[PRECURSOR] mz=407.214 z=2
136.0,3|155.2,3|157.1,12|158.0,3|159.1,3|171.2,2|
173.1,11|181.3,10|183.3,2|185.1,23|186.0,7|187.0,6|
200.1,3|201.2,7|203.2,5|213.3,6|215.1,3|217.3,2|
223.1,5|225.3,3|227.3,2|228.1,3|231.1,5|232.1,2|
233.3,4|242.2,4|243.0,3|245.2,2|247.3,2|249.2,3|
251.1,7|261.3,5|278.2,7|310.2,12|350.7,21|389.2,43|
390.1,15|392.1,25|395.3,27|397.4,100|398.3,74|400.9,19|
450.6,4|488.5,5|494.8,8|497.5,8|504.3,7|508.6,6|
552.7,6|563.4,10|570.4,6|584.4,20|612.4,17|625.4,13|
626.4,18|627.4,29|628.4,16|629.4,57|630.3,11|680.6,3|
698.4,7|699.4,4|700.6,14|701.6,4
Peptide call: IAGFDER[Label:13C(6)] (98%)
Modifications: a heavy SILAC label on R7 | Chemical formula: C29[13C]6H54N10O12 | Matched intensity: 32% | Bond coverage: 6 of 6 | Protein's organism: Homo sapiens
Labelled peaks: a2 (157.1) | y1 (181.3) | b2 (185.1) | b3 (242.2) | y2 (310.2) | y6++ (350.7) | b4 (389.2) | b4 isotope (390.1) | b5 (504.3) | y5-NH3 (612.4) | y5 (629.4) | y5 isotope (630.3) | y6 (700.6) | y6 isotope (701.6)

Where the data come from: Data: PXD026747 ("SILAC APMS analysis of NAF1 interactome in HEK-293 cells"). The material is from Homo sapiens. Recorded for this sample: strain: Flp-In T-REx 293; material: cells; time: 3 h induction. The peptides result from digestion with trypsin. Measurements were performed with LTQ Orbitrap Elite as the instrument. The fragment scans are low resolution (about ±0.5 m/z).